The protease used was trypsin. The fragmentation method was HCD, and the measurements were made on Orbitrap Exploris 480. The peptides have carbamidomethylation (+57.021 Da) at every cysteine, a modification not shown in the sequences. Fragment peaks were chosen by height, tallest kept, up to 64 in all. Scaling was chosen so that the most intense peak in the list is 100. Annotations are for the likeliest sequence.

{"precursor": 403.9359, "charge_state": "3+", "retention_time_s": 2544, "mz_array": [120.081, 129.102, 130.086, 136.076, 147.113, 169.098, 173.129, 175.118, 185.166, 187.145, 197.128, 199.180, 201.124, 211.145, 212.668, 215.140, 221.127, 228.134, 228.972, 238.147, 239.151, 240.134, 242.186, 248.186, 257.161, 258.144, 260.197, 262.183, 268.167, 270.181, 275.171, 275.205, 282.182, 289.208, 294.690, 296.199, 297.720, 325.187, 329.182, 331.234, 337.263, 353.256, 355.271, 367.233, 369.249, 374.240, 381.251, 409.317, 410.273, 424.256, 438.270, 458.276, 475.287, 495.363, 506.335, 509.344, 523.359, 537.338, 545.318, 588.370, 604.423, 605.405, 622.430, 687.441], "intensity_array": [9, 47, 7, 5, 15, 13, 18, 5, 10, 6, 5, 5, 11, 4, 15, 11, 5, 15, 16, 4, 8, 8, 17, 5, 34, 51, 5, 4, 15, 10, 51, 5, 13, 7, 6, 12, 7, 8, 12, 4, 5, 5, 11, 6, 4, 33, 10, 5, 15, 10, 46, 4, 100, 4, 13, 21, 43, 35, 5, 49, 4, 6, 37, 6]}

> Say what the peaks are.
y1-H2O at 129.102, y1-NH3 at 130.086, y1 at 147.113, internal-PA at 169.098, internal-TV-CO at 173.129, internal-IT-CO at 187.145, internal-IT-H2O at 197.128, internal-TV at 201.124, internal-LP at 211.145, internal-IT at 215.140, internal-VQ at 228.134, y4++ at 238.147, b2 at 242.186, y2-H2O at 257.161, y2-NH3 at 258.144, b5++ at 262.183, internal-PAV at 268.167, y2 at 275.171, internal-LPA at 282.182, y5++ at 294.690, internal-TVQ at 329.182, b3-H2O at 337.263, b3 at 355.271, y3 at 374.240, internal-LPAV at 381.251, b8-NH3++ at 410.273, y4 at 475.287, a5 at 495.363, b5-NH3 at 506.335, b5 at 523.359, y5 at 588.370, b6-H2O at 604.423, b6-NH3 at 605.405, b6 at 622.430, y6 at 687.441

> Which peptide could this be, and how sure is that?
{"LKLPAVITVQK": "secure, 99%"}

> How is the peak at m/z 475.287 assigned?
m/z 475.287: y4, the last 4 residues (TVQK), charge 1+.

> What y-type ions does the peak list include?
y1, y2, y3, y4, y5 and y6.